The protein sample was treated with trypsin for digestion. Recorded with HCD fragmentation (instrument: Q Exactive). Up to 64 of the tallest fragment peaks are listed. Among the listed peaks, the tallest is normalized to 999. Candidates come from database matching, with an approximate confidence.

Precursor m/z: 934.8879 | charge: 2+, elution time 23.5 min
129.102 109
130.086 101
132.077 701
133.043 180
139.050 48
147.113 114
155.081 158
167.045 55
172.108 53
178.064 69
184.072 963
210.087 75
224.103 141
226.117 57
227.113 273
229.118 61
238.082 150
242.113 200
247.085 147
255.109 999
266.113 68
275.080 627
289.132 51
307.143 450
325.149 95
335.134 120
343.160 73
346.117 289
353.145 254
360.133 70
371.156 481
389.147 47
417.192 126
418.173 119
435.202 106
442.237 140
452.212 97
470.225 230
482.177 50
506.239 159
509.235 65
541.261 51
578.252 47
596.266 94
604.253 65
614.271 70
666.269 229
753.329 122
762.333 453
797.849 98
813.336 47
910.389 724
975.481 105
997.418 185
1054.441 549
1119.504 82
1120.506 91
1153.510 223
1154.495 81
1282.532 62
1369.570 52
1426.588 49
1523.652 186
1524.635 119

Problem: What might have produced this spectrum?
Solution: [+57.0215]-GC[+57.0215]APGSEVGSPFC[+57.0215]AQC[+57.0215]K
Confidence: 85%
Other candidates: something else, 15%

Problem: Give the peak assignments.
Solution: {"129.102": "y1-H2O", "130.086": "y1-NH3", "133.043": "C(cam) immonium", "147.113": "y1", "155.081": "internal PG", "224.103": "internal PGS-H2O", "226.117": "internal APG", "229.118": "internal EV", "242.113": "internal PGS", "247.085": "a2", "275.080": "b2", "289.132": "y2-H2O", "307.143": "y2", "346.117": "b3", "360.133": "internal C[+57.0215]AQ", "371.156": "internal PGSE", "417.192": "y3-H2O", "418.173": "y3-NH3", "435.202": "y3", "470.225": "internal PGSEV", "482.177": "b5-H2O", "506.239": "y4", "604.253": "internal PFC[+57.0215]AQ", "666.269": "y5", "753.329": "y14-H2O^2", "762.333": "y14^2", "797.849": "y15^2", "813.336": "y6", "910.389": "y7", "997.418": "y8", "1054.441": "y9", "1153.510": "y10", "1523.652": "y14"}

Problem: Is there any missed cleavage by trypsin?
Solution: None.

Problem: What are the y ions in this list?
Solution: y1, y2, y3, y4, y5, y6, y7, y8, y9, y10, y14 and y15.